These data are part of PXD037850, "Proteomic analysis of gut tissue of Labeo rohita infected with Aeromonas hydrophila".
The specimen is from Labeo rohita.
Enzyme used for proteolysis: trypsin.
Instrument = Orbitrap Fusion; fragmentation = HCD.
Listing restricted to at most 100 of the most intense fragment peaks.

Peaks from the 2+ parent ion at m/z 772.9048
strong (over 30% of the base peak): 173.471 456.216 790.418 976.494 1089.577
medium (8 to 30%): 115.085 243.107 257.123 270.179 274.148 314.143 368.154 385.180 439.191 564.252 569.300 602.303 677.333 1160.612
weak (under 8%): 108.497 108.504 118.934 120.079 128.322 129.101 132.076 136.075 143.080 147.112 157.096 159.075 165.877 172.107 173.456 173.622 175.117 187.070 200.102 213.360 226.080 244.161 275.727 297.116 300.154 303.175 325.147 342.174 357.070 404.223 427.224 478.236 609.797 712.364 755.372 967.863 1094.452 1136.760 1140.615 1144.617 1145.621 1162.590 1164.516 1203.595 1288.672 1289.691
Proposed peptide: QQQAVSETEKLQR
Match confidence: 90%
Modifications: none | Cleavages seen: 5 of 12 | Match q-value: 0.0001 | From protein: Apoptosis-stimulating of p53 protein 1 (H4Q32_014687, A0ABQ8LMM8) | Observed mass: 1543.795 Da
Fragment matches: b4 = 456.216 | y9 = 1089.577 | b12-NH3^2+ = 677.333 | b3 = 385.180 | y10 = 1160.612 | b2 = 257.123 | b4-NH3 = 439.191 | b3-NH3 = 368.154 | y1 = 175.117 | y2 = 303.175 | y11 = 1288.672 | internal-QQAV = 427.224